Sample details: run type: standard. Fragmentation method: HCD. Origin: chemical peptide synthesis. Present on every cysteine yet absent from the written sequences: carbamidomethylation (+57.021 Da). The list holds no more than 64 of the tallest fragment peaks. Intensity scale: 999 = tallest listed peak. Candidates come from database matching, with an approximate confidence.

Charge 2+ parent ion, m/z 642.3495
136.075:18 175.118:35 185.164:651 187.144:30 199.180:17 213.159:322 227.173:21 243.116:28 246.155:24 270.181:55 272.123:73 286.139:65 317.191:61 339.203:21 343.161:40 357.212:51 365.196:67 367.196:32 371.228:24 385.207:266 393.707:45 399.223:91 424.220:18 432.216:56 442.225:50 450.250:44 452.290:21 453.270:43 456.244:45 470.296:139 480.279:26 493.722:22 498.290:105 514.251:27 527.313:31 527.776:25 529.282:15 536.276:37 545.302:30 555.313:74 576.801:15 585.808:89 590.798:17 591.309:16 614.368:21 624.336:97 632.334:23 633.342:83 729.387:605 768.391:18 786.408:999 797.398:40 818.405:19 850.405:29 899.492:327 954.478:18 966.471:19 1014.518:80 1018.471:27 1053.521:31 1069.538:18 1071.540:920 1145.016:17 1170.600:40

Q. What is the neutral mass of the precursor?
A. With 1.00728 as the proton mass, (m/z − 1.00728) × 2 = 1282.684 Da.

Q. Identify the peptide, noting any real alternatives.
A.
#1 LVGDLGPSLDAAR (confidence 0.99)

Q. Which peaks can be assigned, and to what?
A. 175.12 y1, 185.16 a2, 213.16 b2, 246.16 y2, 270.18 b3, 272.12 internal VGD, 286.14 internal GDL, 317.19 y3, 343.16 internal GDLG, 357.21 a4, 365.20 y7²⁺, 367.20 b4-H2O, 385.21 b4, 393.71 y8²⁺, 432.22 y4, 450.25 y9²⁺, 470.30 a5, 480.28 b5-H2O, 498.29 b5, 527.31 a6, 536.28 y11²⁺, 545.30 y5, 555.31 b6, 576.80 y12-H2O²⁺, 585.81 y12²⁺, 632.33 y6, 633.34 precursor-H2O²⁺, 729.39 y7, 768.39 y8-H2O, 786.41 y8, 899.49 y9, 1014.52 y10, 1053.52 y11-H2O, 1071.54 y11, 1170.60 y12

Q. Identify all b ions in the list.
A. b2, b3, b4, b5 and b6.

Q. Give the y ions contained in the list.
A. y1, y2, y3, y4, y5, y6, y7, y8, y9, y10, y11 and y12.

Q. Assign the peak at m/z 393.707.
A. Peak at m/z 393.707, assigned y8²⁺: the last 8 residues (GPSLDAAR), charge 2+.

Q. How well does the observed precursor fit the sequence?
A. Calculated m/z 642.3513 implies an error of -2.9 ppm.